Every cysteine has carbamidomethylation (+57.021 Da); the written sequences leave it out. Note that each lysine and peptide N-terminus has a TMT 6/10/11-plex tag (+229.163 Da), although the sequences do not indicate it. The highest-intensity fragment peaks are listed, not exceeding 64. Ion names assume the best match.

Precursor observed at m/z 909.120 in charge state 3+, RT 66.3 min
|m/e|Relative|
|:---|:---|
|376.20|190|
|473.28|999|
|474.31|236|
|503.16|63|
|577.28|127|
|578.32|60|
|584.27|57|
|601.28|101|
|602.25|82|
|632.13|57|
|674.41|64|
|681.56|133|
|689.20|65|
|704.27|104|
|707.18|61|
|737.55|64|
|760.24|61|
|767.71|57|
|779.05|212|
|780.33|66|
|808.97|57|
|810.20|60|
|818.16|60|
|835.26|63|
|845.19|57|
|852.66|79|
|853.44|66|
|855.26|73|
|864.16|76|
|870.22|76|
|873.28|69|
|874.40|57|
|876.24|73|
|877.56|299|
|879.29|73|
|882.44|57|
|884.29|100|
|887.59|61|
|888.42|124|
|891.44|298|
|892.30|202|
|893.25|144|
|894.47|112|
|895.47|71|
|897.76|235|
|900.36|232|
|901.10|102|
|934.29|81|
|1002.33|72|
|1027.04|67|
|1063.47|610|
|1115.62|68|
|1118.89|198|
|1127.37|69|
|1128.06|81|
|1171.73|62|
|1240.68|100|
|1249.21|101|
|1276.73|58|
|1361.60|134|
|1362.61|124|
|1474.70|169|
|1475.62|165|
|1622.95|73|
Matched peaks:
376.20 y1
473.28 y2
601.28 y3
577.28 b3
674.41 b4
1361.60 b10
681.56 b10++
1474.70 b11
1063.47 b16++
584.27 y3-NH3
474.31 y2 iso1
578.32 b3 iso1
1362.61 b10 iso1
1475.62 b11 iso1
First choice: FAEPDSEENIIFEENMQPK
Match confidence: 90%
PTMs: only the fixed ones | Molecular formula: C115[13C]8H187N25[15N]2O40S | Calculated monoisotopic mass: 2724.3358 Da | Share of listed intensity explained: 39% | Protein match: Son of sevenless homolog 1 (SOS1, Q07889) | Residues: 577-595 | Organism: Homo sapiens | Observed mass: 2724.338 Da

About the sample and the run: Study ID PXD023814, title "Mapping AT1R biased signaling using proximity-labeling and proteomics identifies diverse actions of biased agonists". The sample under study is from Homo sapiens. Experimental condition: material: cells (streptavidin-enriched proximity-labeled proteins); genotype: doxycycline-inducible AT1R-APEX overexpression; extract: biotin-streptavidin enrichment; method: TMT multiplexed labeling, Orbitrap. Protease: trypsin. Fragmentation mode: CID. Fragment m/z values are accurate only to about 0.5.